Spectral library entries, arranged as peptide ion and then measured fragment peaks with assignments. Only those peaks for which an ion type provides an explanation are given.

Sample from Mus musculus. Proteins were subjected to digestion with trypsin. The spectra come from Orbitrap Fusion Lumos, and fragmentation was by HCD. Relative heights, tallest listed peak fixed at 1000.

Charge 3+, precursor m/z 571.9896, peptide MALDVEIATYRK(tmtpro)
(104.053,388) <M immonium>|(157.134,116) <internal AL-CO>|(175.090,1000) <a2>|(185.129,71) <internal AL>|(187.108,70) <internal DV-CO>|(201.123,81) <internal LD-CO>|(203.085,738) <b2>|(215.103,60) <internal DV>
(229.118,164) <internal LD>|(300.156,143) <internal ALD>|(305.215,67) <tag ion>|(316.169,86) <b3>|(328.187,32) <internal LDV>|(342.203,18) <internal VEI>|(344.146,81) <internal DVE>|(399.224,25) <internal ALDV>
(431.196,79) <b4>|(436.270,44) <y4²⁺>|(451.321,127) <y1>|(457.229,59) <internal LDVE>|(471.789,116) <y5²⁺>|(528.331,272) <y6²⁺>|(583.849,24) <y7-H2O²⁺>|(584.347,30) <y7-H2O²⁺ M+1>
(590.397,44) <y2-NH3>|(592.852,404) <y7²⁺>|(642.387,557) <y8²⁺>|(690.898,26) <y9-H2O²⁺>|(691.390,30) <y9-NH3²⁺>|(691.890,34) <y9-NH3²⁺ M+1>|(699.900,728) <y9²⁺>|(700.402,761) <y9²⁺ M+1>
(747.441,24) <y10-H2O²⁺>|(753.461,49) <y3-NH3>|(756.442,501) <y10²⁺>|(756.944,637) <y10²⁺ M+1>|(783.454,20) <y11-NH3²⁺>|(791.961,245) <y11²⁺>|(792.463,409) <y11²⁺ M+1>|(854.507,68) <y4-NH3>
(871.534,25) <y4>|(925.544,79) <y5-NH3>|(942.571,86) <y5>|(1184.692,31) <y7>
Assignment confidence: 99%

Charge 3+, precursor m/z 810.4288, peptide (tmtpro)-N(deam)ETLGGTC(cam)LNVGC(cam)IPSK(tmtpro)
(186.123,32) <internal NV-CO>|(214.118,39) <internal NV>|(218.059,45) <internal GC(cam)>|(228.134,33) <internal LN>|(246.127,67) <internal C(cam)L-CO>|(262.086,25) <internal TC(cam)>|(272.160,29) <internal TLG>|(274.122,30) <internal C(cam)L>
(305.214,69) <tag ion>|(317.129,27) <internal VGC(cam)>|(318.206,119) <y3²⁺>|(388.166,65) <internal C(cam)LN>|(401.203,45) <internal ETLG>|(420.241,161) <b1>|(451.320,473) <y1>|(538.353,149) <y2>
(549.283,63) <b2>|(617.394,26) <y3-H2O>|(632.323,36) <b3-H2O>|(635.405,1000) <y3>|(650.331,124) <b3>|(735.420,33) <a4>|(745.406,30) <b4-H2O>|(748.491,75) <y4>
(763.416,267) <b4>|(820.436,102) <b5>|(877.457,99) <b6>|(908.524,32) <y5>|(960.496,104) <b7-H2O>|(965.540,122) <y6>|(978.506,140) <b7>|(1138.538,98) <b8>
(1251.620,45) <b9>|(1365.672,33) <b10>|(1366.666,51) <b10 M+1>
Assignment confidence: 99%

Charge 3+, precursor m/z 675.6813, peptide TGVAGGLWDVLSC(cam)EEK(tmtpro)
(102.055,100) <E immonium>|(159.076,98) <b2>|(159.091,82) <W immonium>|(201.123,41) <internal LS>|(220.075,37) <internal SC(cam)-CO>|(226.164,51) <y1²⁺>|(228.134,37) <internal GVA>|(240.134,55) <b3-H2O>
(241.082,36) <internal EE-H2O>|(248.070,182) <internal SC(cam)>|(258.145,160) <b3>|(259.093,35) <internal EE>|(262.085,85) <internal C(cam)E-CO>|(281.680,81) <y2-H2O²⁺>|(290.080,117) <internal C(cam)E>|(300.171,34) <internal LW>
(302.114,92) <internal WD>|(305.214,175) <tag ion>|(329.182,58) <b4>|(368.193,32) <b5-H2O>|(377.112,45) <internal SC(cam)E>|(401.182,38) <internal WDV>|(415.198,45) <internal LWD>|(425.214,65) <b6-H2O>
(426.215,81) <y4-H2O²⁺>|(435.221,37) <y4²⁺>|(451.320,1000) <y1>|(528.314,80) <a7>|(538.300,69) <b7-H2O>|(556.309,153) <b7>|(562.351,177) <y2-H2O>|(580.363,764) <y2>
(691.396,136) <y3-H2O>|(709.405,402) <y3>|(742.388,63) <b8>|(811.415,30) <y11-H2O²⁺>|(839.404,86) <b9-H2O>|(857.412,284) <b9>|(869.429,144) <y4>|(928.488,42) <a10>
(938.467,117) <b10-H2O>|(956.475,419) <b10>|(1051.549,52) <b11-H2O>|(1069.559,100) <b11>
Assignment confidence: 99%

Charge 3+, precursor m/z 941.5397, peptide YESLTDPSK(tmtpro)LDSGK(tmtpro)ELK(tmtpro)
(136.075,578) <Y immonium>|(265.118,581) <a2>|(293.114,859) <b2>|(305.214,439) <tag ion>|(362.135,648) <b3-H2O>|(380.144,805) <b3>|(451.319,1000) <y1>|(564.404,546) <y2>
(635.405,664) <y6²⁺>|(692.920,265) <y7²⁺>|(693.444,250) <y3>|(845.504,600) <internal PSK(tmtpro)LD>|(1057.655,597) <y11²⁺>|(1130.107,328) <b15²⁺>|(1269.800,497) <y6>
Assignment confidence: 99%